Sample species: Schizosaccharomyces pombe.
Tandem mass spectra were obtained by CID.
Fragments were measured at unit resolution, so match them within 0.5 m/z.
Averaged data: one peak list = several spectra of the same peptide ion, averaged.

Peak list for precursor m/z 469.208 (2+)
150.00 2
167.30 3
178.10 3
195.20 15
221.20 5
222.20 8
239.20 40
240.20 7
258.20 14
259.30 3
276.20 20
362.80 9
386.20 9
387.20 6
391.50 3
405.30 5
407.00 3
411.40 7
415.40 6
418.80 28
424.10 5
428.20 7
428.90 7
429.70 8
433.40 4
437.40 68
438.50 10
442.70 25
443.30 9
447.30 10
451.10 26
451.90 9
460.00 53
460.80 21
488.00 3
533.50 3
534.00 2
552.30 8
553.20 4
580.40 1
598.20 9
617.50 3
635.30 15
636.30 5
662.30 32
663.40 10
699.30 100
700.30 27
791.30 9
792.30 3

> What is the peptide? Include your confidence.
THFM[Oxidation]EEK
Conf.: 0.99

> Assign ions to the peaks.
276.20 is y2; 405.30 is y3; 552.30 is y4; 699.30 is y5; 418.80 is y6++; 239.20 is b2; 386.20 is b3; 662.30 is b5; 791.30 is b6; 258.20 is y2-H2O; 221.20 is b2-H2O; 460.00 is prec-H2O++; 553.20 is y4 isotope; 663.40 is b5 isotope; 700.30 is y5 isotope; 792.30 is b6 isotope

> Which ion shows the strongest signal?
At m/z 699.30: y5, corresponding to the last 5 residues (FMEEK), charge 1+.

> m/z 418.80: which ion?
The ion at m/z 418.80 is y6++, corresponding to the last 6 residues (HFMEEK), charge 2+.

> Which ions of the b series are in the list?
b2, b3, b5 and b6.